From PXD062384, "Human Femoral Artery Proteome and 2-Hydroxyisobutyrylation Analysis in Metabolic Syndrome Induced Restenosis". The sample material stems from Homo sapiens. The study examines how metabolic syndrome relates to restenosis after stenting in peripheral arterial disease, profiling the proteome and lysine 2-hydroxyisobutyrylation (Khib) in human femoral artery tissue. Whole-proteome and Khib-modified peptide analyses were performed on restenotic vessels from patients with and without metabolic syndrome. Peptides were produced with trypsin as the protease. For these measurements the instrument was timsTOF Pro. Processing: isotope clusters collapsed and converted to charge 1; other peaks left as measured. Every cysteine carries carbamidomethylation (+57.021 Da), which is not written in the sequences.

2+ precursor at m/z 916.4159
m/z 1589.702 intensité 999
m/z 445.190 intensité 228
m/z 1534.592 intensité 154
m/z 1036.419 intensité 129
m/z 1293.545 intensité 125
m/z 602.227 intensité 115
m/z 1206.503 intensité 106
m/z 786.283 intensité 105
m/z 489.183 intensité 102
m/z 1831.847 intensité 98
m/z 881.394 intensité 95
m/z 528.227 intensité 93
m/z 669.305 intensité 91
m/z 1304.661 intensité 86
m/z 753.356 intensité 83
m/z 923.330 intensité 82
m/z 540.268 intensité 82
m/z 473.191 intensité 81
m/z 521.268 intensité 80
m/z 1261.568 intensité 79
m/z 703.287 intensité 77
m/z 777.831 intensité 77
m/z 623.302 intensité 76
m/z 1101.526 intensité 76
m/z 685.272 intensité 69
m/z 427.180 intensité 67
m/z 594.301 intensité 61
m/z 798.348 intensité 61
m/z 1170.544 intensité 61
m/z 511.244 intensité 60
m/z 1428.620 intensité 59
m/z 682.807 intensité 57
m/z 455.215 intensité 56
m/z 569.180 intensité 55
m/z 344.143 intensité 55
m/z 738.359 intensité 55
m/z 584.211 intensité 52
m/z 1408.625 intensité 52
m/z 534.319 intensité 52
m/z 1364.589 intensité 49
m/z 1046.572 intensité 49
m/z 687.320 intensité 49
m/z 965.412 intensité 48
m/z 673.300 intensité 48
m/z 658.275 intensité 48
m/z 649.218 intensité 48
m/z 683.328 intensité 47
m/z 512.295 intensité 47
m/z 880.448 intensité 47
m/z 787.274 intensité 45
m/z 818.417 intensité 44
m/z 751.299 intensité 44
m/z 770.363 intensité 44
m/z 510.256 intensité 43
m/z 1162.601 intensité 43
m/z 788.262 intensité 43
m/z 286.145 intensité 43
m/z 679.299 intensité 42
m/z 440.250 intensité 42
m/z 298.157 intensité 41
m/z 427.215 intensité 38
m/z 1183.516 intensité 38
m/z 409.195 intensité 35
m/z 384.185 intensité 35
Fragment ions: 489.183 -> y3 | 649.218 -> y4 | 786.283 -> y5 | 923.330 -> y6 | 1036.419 -> y7 | 1206.503 -> y9 | 1293.545 -> y10 | 1364.589 -> y11 | 682.807 -> y11 2+ | 1589.702 -> y13 | 683.328 -> b7 | 1046.572 -> b10 | 521.268 -> b5-H2O
Match: ELPQASGLLHHCCFY
Chance of being right: 0.99
Theoretical neutral mass: 1830.8182 Da; Share of listed intensity explained: 37%; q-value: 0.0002; From protein: Amine oxidase [copper-containing] 3 (AOC3, Q16853); Position in protein: 187-201; Neutral mass: 1830.817 Da